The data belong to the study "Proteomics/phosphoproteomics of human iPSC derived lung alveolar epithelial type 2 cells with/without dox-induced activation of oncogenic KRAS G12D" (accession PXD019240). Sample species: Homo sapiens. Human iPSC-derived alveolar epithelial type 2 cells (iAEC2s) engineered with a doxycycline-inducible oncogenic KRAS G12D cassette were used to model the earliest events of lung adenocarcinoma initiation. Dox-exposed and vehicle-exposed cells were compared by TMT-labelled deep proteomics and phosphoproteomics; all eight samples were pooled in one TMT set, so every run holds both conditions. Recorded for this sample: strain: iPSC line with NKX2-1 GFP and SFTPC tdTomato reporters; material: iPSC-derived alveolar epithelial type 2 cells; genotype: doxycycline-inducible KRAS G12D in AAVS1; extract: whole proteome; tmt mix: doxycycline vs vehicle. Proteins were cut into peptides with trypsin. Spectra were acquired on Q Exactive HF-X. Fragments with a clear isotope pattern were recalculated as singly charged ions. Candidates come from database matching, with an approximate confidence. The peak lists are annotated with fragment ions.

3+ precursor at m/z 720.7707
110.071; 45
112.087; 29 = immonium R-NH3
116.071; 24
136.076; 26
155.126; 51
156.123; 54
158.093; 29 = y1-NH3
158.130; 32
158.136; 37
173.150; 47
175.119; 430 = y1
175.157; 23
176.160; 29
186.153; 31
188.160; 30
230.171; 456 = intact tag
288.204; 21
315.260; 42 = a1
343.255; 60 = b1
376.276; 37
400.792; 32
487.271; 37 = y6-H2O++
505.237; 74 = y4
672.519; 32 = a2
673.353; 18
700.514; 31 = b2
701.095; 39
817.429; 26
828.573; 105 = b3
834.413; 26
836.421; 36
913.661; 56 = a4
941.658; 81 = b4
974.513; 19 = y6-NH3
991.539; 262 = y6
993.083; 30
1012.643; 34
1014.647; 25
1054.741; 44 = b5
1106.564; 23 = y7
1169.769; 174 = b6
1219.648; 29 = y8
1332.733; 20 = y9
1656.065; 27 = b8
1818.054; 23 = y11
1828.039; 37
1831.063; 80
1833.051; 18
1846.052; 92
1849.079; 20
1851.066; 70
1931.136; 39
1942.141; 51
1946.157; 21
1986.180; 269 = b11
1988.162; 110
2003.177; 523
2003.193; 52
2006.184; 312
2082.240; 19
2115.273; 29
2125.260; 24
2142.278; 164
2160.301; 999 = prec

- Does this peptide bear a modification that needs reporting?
  Yes. Mods: a TMT 6/10/11-plex tag on the N-terminus, a TMT 6/10/11-plex tag on K2 and a TMT 6/10/11-plex tag on K7.

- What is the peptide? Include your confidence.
  (tmt)-LK(tmt)QLIDK(tmt)ETNDR
ID confidence: 0.99
Next best: none

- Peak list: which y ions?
  y1, y4, y6, y7, y8, y9 and y11.

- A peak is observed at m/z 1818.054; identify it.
  m/z 1818.054 is assigned as y11, that is, the last 11 residues (KQLIDKETNDR), charge 1+.

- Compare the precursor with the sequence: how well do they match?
  Expected m/z 720.7700; deviation +0.9 ppm.